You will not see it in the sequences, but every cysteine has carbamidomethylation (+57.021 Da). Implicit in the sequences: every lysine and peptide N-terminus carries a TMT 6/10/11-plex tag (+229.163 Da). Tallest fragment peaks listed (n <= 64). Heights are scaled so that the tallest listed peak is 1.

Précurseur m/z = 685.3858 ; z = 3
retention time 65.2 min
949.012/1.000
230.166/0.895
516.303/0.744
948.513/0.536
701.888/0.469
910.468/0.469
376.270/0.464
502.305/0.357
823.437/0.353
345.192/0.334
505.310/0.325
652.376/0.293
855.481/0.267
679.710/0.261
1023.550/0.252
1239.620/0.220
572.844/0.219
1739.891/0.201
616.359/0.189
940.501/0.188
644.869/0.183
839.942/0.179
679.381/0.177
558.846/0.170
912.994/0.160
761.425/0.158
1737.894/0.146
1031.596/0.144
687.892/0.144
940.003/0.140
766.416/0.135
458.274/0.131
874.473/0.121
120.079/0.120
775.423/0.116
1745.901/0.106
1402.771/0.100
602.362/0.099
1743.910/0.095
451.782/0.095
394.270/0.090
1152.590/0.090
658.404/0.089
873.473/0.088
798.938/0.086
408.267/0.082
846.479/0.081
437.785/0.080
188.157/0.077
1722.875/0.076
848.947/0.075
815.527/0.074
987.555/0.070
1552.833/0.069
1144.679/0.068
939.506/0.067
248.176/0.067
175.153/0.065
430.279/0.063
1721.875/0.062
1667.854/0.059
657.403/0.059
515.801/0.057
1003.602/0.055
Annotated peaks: F immonium (120.079), intact tag (230.166), b1+ (345.192), y1+ (376.270), b3++ (408.267), a2+ (430.279), b4++ (451.782), b2+ (458.274), y2+ (505.310), b5++ (516.303), b6++ (572.844), b7++ (616.359), b8++ (644.869), y3+ (652.376), precursor-H2O+++ (679.381), precursor-NH3+++ (679.710), b9++ (701.888), y4+ (766.416), b10++ (775.423), y10++ (798.938), b3+ (815.527), y5+ (823.437), b11++ (839.942), y11-H2O++ (846.479), y11++ (855.481), y6+ (910.468), a5+ (1003.602), y7+ (1023.550), b5+ (1031.596), b6+ (1144.679), y8+ (1152.590), y9+ (1239.620), b9+ (1402.771)
Top hit: DLKSELSGNFEK
Match probability: 99%
Modified residues: only the fixed ones; Error: -15.0 ppm; Matched intensity: 62%; Bonds covered: 11 of 11; Precursor neutral mass: 2053.136 Da

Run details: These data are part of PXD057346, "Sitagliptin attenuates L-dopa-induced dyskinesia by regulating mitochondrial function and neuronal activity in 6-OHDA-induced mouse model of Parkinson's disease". Taxon: Mus musculus. Recorded for this sample: run type: fraction series; material: striatum; mixed conditions: vehicle + L-dopa and sitagliptin + L-dopa; fraction: fraction 05. Digestion protease: trypsin. MS/MS on Orbitrap Exploris 240, fragmentation by HCD.